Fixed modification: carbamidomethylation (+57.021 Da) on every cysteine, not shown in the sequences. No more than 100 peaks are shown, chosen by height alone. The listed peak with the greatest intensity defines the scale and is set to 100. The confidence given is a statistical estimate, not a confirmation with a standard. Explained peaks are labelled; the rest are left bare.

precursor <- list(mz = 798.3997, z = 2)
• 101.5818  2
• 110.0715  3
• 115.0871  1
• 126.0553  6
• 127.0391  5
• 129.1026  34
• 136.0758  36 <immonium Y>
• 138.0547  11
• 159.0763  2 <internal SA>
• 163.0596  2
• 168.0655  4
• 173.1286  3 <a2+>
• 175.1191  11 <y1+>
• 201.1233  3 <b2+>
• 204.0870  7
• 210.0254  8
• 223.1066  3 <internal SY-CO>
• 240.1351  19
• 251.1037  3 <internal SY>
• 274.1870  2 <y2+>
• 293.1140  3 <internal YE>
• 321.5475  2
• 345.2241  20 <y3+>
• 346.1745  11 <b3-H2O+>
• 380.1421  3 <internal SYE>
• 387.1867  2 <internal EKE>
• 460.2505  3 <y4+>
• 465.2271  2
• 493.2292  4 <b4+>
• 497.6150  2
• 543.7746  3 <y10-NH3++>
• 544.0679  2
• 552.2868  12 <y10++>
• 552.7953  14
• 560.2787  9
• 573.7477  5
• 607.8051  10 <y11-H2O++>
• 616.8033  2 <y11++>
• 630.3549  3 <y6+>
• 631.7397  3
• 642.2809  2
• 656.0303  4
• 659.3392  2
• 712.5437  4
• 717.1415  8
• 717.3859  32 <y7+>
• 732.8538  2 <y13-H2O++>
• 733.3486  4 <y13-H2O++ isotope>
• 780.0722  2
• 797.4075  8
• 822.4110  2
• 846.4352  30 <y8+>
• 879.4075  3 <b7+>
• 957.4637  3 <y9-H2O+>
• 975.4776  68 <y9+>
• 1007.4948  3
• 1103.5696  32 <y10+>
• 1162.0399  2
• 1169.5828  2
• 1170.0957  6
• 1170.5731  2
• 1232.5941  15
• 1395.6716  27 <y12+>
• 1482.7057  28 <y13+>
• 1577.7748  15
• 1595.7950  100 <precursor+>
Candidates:
- ISYEKEESAVDAVR (99%)
Modifications: none; Molecular formula: C68H110N18O26; Monoisotopic mass: 1594.7839 Da; Explained intensity: 69%; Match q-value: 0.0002; Order not fixed by the main ion series: A9-V10

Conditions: The sample was prepared from Trypanosoma brucei. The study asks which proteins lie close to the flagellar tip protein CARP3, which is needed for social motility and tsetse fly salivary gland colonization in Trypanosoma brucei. Digest: trypsin. MS used: Q Exactive. Peaks come from MaxQuant's processed lists, in which most multiply charged fragments are given as 1+.